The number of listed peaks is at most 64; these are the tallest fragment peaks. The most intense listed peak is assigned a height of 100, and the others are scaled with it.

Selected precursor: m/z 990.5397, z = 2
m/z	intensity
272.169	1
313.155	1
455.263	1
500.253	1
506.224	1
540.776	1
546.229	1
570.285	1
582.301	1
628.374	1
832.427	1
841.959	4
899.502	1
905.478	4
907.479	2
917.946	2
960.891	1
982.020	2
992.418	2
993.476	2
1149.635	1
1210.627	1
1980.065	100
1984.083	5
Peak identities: y2 +PR at 272.169, y6 at 628.374, y17++ at 905.478, b5 at 455.263, b6 +D at 570.285, b8 +YV at 832.427, b11 +LHQ at 1210.627, p-NH3++ at 982.020, p at 1980.065
Candidates:
* AVQGVDYVLHQAALGSVPR [90%]
Modifications: none; Precursor mass error: +3.0 ppm; Backbone bonds with an ion: 7 of 18; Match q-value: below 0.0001; Protein: UDP-N-acetylglucosamine 4-epimerase (SAMN05444388_103349, A0A1M5L5Z2); Residues: 72-90; Observed mass: 1979.065 Da; Order not shown by the fragments: A1-V2, Q3-V5, Y7-V8, L9-Q11, L14-V17, P18-R19

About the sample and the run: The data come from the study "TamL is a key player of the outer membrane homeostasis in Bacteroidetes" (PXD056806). The origin of the sample is Flavobacterium johnsoniae. Experimental condition: medium: CYE medium. The sample was digested using trypsin. The instrument in this experiment was timsTOF Pro.